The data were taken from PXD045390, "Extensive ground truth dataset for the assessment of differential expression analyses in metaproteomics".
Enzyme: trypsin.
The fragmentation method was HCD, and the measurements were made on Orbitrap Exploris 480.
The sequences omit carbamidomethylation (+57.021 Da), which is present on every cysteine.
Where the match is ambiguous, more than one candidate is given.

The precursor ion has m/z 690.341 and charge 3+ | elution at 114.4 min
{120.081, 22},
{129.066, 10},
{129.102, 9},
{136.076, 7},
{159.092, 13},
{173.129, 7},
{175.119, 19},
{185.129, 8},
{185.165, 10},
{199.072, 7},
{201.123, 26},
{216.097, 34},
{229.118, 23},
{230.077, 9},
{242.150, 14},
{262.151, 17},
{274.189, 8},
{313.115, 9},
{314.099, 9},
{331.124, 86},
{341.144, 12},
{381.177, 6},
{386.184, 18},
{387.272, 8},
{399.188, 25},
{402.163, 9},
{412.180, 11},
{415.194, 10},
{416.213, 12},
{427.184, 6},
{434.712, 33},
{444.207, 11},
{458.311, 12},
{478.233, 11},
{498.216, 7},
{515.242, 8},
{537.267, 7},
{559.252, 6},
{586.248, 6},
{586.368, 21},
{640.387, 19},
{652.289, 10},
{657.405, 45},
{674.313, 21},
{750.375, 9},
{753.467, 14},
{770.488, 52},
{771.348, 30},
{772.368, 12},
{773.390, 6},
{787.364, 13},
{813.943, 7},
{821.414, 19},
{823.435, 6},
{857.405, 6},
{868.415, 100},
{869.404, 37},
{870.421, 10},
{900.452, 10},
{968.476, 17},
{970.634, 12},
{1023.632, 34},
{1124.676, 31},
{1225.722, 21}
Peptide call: VEWLSGDLTSLPPPAEDSR, near certain
Mods: none
Formula: C91H141N23O32
Calculated mass: 2068.0113 Da
Share of listed intensity explained: 30%
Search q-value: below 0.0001
Labelled peaks: y8 at 868.415, y8²⁺ at 434.712, y7 at 771.348, a2 at 201.123, b2 at 229.118, y6 at 674.313, y1 at 175.119, y7²⁺ at 386.184, y2 at 262.151, imm(W) at 159.092, b7 at 787.364, b3 at 415.194, b8 at 900.452, y5-H2O at 559.252